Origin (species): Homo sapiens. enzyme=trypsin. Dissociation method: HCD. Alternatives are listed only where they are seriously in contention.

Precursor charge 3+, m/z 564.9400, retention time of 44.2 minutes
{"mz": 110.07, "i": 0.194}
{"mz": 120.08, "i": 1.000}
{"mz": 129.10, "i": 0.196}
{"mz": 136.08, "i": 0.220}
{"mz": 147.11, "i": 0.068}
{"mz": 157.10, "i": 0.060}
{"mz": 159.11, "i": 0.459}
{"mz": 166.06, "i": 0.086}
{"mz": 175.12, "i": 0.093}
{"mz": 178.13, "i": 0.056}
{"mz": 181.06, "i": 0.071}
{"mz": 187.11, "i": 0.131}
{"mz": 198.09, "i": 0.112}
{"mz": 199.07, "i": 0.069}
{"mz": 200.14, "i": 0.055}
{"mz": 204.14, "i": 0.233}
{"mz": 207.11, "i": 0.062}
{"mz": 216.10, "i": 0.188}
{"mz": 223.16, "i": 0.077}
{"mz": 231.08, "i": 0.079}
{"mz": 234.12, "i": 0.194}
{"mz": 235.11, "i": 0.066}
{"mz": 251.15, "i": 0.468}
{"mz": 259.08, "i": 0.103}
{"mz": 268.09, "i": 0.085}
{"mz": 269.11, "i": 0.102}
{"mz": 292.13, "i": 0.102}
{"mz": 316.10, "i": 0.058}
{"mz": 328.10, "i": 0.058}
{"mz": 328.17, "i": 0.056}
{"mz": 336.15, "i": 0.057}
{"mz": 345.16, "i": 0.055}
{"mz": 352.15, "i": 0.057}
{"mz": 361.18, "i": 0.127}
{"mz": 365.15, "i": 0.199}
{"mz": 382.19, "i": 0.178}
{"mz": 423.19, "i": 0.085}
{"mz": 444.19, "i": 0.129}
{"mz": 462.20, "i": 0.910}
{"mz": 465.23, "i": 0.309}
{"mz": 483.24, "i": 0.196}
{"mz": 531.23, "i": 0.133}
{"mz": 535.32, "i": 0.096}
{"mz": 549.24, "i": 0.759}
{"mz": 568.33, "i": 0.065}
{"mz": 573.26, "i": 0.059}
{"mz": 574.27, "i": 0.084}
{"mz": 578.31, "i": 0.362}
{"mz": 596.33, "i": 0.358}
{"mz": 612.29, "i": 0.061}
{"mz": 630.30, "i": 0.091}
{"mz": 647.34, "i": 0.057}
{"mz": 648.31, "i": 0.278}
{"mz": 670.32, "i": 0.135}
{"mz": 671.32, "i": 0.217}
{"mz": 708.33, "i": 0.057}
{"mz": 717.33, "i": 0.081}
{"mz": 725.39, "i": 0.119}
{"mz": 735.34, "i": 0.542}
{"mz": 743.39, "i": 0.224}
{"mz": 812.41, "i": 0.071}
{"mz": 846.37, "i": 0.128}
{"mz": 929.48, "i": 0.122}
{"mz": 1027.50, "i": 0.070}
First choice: LHMTIFSQ[Deamidated]SVSPC[Carbamidomethyl]GK, probability 60%; or LHMTIFSQSVSPC[Carbamidomethyl]GK as its M+1 isotope, probability 25%
Deamidation and a 13C precursor both add about 1 Da.
Protein match: THO complex subunit 6 (THOC6, Q86W42); Residues: 23-37; Measured neutral mass: 1691.798 Da
Assigned peaks, taking the likeliest candidate: 110.07 Imm-H | 120.08 Imm-F | 129.10 y1-H2O | 147.11 y1 | 187.11 y2-NH3 | 204.14 y2 | 207.11 int. FS-CO | 223.16 a2 | 235.11 int. FS | 251.15 b2 | 269.11 int. HM | 382.19 b3 | 423.19 y8-H2O(2+) | 444.19 y4-NH3 | 465.23 b4-H2O | 483.24 b4 | 531.23 y5-NH3 | 578.31 b5-H2O | 596.33 b5 | 717.33 y7-NH3 | 725.39 b6-H2O | 743.39 b6 | 812.41 b7-H2O | 846.37 y8-NH3